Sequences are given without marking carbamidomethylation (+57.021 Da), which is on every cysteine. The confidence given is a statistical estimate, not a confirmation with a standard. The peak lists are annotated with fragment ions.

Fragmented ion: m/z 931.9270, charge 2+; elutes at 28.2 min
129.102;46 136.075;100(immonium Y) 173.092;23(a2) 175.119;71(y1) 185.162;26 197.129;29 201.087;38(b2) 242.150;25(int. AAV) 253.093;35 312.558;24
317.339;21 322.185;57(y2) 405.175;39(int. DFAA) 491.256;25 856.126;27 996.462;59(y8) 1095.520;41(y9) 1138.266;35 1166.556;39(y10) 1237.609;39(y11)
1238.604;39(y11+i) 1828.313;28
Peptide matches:
1. AEYDFAAVSEEEISFR	90%
Modifications: none; Molecular formula: C83H119N19O30; Protein match: Peroxisomal membrane protein PEX13 (PEX13, Q92968); Location: 279-294; Taxon: Homo sapiens; Order taken from the database: A1-E2, Y3-F5, S9-S14

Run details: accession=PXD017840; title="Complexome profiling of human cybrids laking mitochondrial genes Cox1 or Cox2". Sample: Homo sapiens. Sample details: run type: fraction series; strain: 143B osteosarcoma-derived cybrid; genotype: lacking mitochondrial MT-CO2 (Cox2); extract: blue-native gel slice, in-gel tryptic digest; fraction: 36. For digestion, trypsin was used. Measured on Q Exactive (HCD).